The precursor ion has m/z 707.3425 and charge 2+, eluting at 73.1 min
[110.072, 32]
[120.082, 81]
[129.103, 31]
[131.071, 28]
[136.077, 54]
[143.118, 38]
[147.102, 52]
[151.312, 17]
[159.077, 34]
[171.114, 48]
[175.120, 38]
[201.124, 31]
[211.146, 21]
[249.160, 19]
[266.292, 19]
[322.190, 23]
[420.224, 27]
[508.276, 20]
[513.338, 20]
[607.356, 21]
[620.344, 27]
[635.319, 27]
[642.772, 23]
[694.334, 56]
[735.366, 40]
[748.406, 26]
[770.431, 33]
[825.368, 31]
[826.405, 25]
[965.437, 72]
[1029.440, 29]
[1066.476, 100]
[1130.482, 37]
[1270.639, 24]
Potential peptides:
1. GLITGM(ox)MGEWFR	0.95
Formula: C63H96N16O17S2
Precursor mass error: +8.7 ppm
Matched intensity: 39%
Cleavages seen: 8 of 11
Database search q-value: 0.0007
Protein: Protoporphyrinogen oxidase (HEM14, P40012)
Taxon: Saccharomyces cerevisiae
Observed mass: 1412.670 Da
Residues whose order the peaks leave open: G1-L2, G5-M6, G8-E9
Assigned peaks:
imm(F): 120.082
y8-CH4SO: 965.437
y5: 694.334
b2: 171.114
y1: 175.120
a2: 143.118
y9: 1130.482
y6: 825.368
y8: 1029.440
y2: 322.190
y3: 508.276

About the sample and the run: Organism(s): Saccharomyces cerevisiae. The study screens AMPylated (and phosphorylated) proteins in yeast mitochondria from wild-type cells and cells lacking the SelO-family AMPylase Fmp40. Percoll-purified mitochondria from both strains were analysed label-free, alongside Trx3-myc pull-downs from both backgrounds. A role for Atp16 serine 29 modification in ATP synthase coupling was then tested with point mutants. Recorded for this sample: material: mitochondria; genotype: wild type; method: Orbitrap Exploris 480, DDA positive mode. Proteins were subjected to digestion with trypsin. Fragmentation | HCD.